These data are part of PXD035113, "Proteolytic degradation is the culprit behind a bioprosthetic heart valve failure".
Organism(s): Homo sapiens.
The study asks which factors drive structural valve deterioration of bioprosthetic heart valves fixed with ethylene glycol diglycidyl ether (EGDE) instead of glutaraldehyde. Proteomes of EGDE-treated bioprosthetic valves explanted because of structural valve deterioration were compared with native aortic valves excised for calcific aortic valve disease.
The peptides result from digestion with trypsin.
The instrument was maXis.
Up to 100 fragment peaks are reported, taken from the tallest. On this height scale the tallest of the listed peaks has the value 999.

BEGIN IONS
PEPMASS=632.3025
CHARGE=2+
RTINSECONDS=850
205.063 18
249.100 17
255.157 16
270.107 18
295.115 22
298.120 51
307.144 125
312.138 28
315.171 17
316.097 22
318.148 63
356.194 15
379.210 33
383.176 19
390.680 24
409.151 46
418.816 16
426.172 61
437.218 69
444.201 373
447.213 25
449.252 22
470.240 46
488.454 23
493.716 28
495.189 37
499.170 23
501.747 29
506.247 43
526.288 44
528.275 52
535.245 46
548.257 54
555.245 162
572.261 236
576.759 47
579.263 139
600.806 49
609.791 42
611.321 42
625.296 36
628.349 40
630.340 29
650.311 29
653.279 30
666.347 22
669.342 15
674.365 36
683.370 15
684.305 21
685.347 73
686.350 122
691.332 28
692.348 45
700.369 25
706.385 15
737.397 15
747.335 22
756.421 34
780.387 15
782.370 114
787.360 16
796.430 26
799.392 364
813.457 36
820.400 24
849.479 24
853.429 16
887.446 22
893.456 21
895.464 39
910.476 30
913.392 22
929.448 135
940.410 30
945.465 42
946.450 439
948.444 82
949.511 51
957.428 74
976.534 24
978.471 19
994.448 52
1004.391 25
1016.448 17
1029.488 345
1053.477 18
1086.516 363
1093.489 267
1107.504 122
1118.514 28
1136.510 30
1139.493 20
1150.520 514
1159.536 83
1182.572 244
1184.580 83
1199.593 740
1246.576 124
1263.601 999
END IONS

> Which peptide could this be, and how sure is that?
- LGM(ox)FNIQHC(cam)K, firm

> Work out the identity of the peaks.
precursor 1263.601
y9 1150.520
y7 946.450
y3 444.201
y6 799.392
y9-CH4SO 1086.516
y8-CH4SO 1029.488
y8 1093.489
y4 572.261
y4-NH3 555.245
b5 579.263
y7-NH3 929.448
y2 307.144
y6-NH3 782.370
y5 685.347
b3 318.148
int. M(ox)FN 409.151
b6 692.348
b6-CH4SO 628.349
int. IQH 379.210
b4-H2O 447.213
b7 820.400
int. NIQ 356.194

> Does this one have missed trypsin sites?
None present.

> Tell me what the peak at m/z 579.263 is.
mz=579.263; ion=b5; description=the first 5 residues (LGMFN), charge 1+